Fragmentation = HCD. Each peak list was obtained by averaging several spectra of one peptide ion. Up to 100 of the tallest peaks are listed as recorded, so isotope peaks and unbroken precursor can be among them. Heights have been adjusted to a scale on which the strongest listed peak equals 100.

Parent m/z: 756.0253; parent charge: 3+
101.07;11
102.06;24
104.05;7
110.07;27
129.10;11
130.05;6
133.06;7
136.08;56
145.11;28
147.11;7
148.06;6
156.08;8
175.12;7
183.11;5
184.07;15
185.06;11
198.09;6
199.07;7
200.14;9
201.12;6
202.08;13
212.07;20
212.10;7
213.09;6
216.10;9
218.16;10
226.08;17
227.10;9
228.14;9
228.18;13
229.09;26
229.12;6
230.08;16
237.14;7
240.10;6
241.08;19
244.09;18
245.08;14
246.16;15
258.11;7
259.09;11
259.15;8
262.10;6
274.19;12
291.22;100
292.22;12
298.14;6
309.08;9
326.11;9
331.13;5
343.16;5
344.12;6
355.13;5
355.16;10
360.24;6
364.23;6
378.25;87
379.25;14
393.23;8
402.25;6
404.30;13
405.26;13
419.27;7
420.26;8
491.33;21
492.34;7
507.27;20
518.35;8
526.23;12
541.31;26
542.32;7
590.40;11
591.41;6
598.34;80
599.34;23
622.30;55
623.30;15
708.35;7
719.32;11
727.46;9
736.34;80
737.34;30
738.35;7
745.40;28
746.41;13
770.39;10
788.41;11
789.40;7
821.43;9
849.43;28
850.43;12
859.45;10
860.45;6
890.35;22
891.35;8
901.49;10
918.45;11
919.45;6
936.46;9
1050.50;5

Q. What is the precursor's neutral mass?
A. 2265.054 Da. Working: subtract the proton mass 1.00728 from the m/z, then multiply by 3.

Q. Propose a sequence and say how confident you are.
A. [iTRAQ4plex]-TFNDNISNENNNFGYSK[iTRAQ4plex]
Confidence: 99%

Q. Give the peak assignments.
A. 102.06 E immonium, 136.08 Y immonium, 145.11 whole tag, 183.11 int. IS-H2O, 184.07 int. SN-H2O, 200.14 int. NI-CO, 201.12 int. IS, 202.08 int. SN, 216.10 int. NE-CO, 218.16 a1, 226.08 int. NE-H2O, 228.14 int. NI, 229.09 int. NN, 230.08 int. ND, 244.09 int. NE, 246.16 b1, 274.19 y1-NH3, 291.22 y1, 292.22 y1 M+1, 331.13 int. SNE, 343.16 int. DNI, 344.12 int. NDN, 360.24 y2-H2O, 378.25 y2, 379.25 y2 M+1, 393.23 b2, 507.27 b3, 541.31 y3, 542.32 y3 M+1, 598.34 y4, 599.34 y4 M+1, 622.30 b4, 623.30 b4 M+1, 708.35 a5, 719.32 b5-NH3, 736.34 b5, 737.34 b5 M+1, 738.35 b5 M+2, 745.40 y5, 746.41 y5 M+1, 821.43 a6, 849.43 b6, 850.43 b6 M+1, 859.45 y6, 860.45 y6 M+1, 918.45 b7-H2O, 919.45 b7-H2O M+1, 936.46 b7, 1050.50 b8

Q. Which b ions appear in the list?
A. b1, b2, b3, b4, b5, b6, b7 and b8.

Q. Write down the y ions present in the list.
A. y1, y2, y3, y4, y5 and y6.

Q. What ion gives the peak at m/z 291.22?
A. The peak at m/z 291.22 is y1: the last residue (K), charge 1+.